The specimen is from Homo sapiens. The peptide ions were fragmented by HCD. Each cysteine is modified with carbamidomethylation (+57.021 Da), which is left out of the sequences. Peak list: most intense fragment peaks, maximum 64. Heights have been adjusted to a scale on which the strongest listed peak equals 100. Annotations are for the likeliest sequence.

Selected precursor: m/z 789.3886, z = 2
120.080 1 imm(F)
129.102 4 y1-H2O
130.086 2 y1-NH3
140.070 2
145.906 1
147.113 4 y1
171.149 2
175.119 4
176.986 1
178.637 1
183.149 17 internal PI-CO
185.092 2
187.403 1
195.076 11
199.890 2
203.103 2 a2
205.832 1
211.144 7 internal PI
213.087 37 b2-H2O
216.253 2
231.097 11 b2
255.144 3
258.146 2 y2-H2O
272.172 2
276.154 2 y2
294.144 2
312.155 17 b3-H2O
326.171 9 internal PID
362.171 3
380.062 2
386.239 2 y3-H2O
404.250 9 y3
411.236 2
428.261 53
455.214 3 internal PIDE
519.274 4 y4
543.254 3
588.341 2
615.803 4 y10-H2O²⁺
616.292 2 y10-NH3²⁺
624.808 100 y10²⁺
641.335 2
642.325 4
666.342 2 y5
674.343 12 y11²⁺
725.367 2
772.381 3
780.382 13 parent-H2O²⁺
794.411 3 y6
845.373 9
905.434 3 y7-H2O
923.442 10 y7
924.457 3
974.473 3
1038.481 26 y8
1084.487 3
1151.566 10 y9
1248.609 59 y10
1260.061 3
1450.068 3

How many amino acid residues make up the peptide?
Residues: 13.

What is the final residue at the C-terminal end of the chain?
Lysine (K).

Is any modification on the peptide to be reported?
The answer is no.

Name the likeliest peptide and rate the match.
ETVPIDEQFDKEK
ID confidence: 99%
Competing matches: none in contention